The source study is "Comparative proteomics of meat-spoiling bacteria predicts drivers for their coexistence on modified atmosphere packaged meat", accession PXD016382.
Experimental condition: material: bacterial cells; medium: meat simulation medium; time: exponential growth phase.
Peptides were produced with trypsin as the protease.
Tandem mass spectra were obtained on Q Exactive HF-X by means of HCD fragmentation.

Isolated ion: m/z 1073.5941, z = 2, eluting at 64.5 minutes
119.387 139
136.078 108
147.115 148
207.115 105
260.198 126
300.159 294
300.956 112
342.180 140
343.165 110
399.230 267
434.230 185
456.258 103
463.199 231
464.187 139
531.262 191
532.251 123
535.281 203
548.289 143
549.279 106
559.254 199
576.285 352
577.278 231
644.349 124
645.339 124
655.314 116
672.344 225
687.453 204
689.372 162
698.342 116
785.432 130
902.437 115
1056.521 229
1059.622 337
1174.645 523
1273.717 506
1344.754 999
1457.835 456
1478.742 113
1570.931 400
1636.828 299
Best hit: AYNNILIAVDGSEVSNLLIK
ID confidence: 0.90
Modified residues: none
Formula: C96H160N24O31
Intensity explained: 66%
Bond coverage: 10 of 19
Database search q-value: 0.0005
Fragment matches:
136.08,Imm-Y
147.12,y1
207.12,a2
260.20,y2
342.18,int. NNI
343.17,int. AVDG
399.23,int. IAVD
463.20,b4
548.29,a5
559.25,b5-NH3
576.29,b5
672.34,b6-NH3
687.45,y6
689.37,b6
785.43,b7-NH3
1059.62,y10
1174.65,y11
1273.72,y12
1344.75,y13
1457.84,y14
1570.93,y15